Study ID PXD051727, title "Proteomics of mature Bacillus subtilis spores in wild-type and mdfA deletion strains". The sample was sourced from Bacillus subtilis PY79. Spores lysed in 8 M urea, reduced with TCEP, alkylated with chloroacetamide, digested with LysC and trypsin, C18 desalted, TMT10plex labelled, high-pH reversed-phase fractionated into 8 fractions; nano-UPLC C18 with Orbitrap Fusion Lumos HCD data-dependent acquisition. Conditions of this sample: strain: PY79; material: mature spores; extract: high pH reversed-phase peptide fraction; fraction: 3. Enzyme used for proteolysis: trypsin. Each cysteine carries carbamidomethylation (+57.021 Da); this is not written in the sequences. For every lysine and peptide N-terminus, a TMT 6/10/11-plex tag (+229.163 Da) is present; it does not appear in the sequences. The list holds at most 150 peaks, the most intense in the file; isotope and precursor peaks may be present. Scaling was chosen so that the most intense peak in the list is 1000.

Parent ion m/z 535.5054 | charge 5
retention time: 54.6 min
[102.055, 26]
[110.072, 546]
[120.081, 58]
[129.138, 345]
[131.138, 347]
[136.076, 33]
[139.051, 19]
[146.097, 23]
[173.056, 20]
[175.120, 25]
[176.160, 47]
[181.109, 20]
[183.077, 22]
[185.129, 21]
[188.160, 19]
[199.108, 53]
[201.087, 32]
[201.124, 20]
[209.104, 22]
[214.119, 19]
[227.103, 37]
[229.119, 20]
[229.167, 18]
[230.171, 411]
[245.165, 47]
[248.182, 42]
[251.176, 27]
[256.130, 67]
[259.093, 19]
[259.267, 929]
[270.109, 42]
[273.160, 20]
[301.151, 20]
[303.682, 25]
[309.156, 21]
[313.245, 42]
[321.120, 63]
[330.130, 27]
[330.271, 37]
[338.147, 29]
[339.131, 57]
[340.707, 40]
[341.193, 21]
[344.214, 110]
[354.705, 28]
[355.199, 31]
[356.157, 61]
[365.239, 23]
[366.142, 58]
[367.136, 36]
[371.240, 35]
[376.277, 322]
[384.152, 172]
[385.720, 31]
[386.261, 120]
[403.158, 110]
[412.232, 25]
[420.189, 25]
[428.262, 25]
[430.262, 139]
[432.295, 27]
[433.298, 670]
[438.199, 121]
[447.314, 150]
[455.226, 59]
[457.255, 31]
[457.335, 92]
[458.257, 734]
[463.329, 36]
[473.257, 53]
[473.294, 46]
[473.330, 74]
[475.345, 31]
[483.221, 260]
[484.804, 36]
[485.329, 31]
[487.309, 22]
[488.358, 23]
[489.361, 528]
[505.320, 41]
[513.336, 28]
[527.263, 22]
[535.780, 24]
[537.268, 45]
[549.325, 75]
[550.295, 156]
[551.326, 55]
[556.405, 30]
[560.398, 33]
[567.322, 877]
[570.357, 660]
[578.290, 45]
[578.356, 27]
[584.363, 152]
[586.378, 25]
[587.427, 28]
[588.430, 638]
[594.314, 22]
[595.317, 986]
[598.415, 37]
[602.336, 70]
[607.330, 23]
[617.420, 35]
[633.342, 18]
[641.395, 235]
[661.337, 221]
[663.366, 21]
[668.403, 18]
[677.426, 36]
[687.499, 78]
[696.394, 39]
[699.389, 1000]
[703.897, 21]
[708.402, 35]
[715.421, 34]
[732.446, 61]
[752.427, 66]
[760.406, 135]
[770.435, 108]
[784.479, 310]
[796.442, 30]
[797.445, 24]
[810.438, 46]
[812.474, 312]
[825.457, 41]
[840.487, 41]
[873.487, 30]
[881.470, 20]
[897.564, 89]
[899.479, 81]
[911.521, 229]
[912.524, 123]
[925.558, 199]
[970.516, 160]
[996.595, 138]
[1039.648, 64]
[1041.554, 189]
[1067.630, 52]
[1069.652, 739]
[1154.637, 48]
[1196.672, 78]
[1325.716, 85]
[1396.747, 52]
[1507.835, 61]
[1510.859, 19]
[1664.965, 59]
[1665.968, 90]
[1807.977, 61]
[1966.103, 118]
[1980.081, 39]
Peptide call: NNHIPEKDIIAAEEAHGK (high)
Formula: C109[13C]12H196N29[15N]3O35
Explained intensity: 51%
Bond coverage: 14 of 17
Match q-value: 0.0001
From protein: Uncharacterized protein YoyE (yoyE, C0H432)
Location: 15-32
Taxon: Bacillus subtilis
Measured neutral mass: 2672.491 Da
Residues the ladder does not order: P5-D8
Peak identities:
* 102.055 = imm E
* 110.072 = imm H
* 129.138 = tag reporter
* 131.138 = tag reporter
* 230.171 = tag ion
* 330.130 = internal AEE
* 338.147 = internal EAH
* 344.214 = b1
* 354.705 = b4²⁺
* 376.277 = y1
* 385.720 = y5²⁺
* 430.262 = a2
* 433.298 = y2
* 458.257 = b2
* 567.322 = a3
* 570.357 = y3
* 578.290 = b3-NH3
* 584.363 = internal PEK
* 586.378 = internal KDI
* 595.317 = b3
* 602.336 = internal EKD
* 641.395 = y4
* 699.389 = internal PEKD
* 703.897 = b8²⁺
* 708.402 = b4
* 715.421 = internal EKDI
* 752.427 = y5-H2O
* 770.435 = y5
* 812.474 = internal PEKDI
* 881.470 = y6-H2O
* 899.479 = y6
* 925.558 = internal PEKDII
* 970.516 = y7
* 1041.554 = y8
* 1154.637 = y9
* 1966.103 = y14